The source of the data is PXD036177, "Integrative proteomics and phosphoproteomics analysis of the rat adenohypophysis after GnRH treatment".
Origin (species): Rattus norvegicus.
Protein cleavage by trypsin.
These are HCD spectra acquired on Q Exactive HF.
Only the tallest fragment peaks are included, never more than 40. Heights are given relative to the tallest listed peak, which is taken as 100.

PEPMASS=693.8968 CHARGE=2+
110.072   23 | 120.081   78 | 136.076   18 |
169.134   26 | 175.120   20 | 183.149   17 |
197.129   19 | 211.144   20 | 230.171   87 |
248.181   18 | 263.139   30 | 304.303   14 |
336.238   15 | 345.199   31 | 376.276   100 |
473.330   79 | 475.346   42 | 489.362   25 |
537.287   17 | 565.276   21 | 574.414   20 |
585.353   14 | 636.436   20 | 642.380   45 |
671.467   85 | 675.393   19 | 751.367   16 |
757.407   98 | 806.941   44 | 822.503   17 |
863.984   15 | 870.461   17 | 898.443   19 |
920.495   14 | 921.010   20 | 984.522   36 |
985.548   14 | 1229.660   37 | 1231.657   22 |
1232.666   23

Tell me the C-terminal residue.
The residue is lysine (K).

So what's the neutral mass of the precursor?
Evaluating 2 × (m/z − 1.00728) gives 1385.779 Da.

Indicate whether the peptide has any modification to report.
Affirmative: a TMT 6/10/11-plex tag on the N-terminus and a TMT 6/10/11-plex tag on K7.

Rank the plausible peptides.
[+229.1629]-DGYWFLK[+229.1629]
Est. probability: 99%

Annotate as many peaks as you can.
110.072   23 none | 120.081   78 immonium F | 136.076   18 immonium Y |
169.134   26 none | 175.120   20 none | 183.149   17 none |
197.129   19 none | 211.144   20 none | 230.171   87 tag ion |
248.181   18 none | 263.139   30 none | 304.303   14 none |
336.238   15 none | 345.199   31 b(1) | 376.276   100 y(1) |
473.330   79 none | 475.346   42 none | 489.362   25 y(2) |
537.287   17 a(3) | 565.276   21 b(3) | 574.414   20 none |
585.353   14 none | 636.436   20 y(3) | 642.380   45 none |
671.467   85 none | 675.393   19 none | 751.367   16 b(4) |
757.407   98 none | 806.941   44 none | 822.503   17 y(4) |
863.984   15 none | 870.461   17 none | 898.443   19 b(5) |
920.495   14 none | 921.010   20 none | 984.522   36 none |
985.548   14 none | 1229.660   37 none | 1231.657   22 none |
1232.666   23 none

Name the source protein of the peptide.
Disks large-associated protein 4 (Dlgap4, P97839), residues 803 to 809.

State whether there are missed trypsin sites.
The peptide contains none.

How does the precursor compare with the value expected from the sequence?
The deviation from the calculated m/z of 693.8947 is +3.0 ppm.

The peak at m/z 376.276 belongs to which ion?
mz=376.276; ion=y(1); description=the last residue (K), charge 1+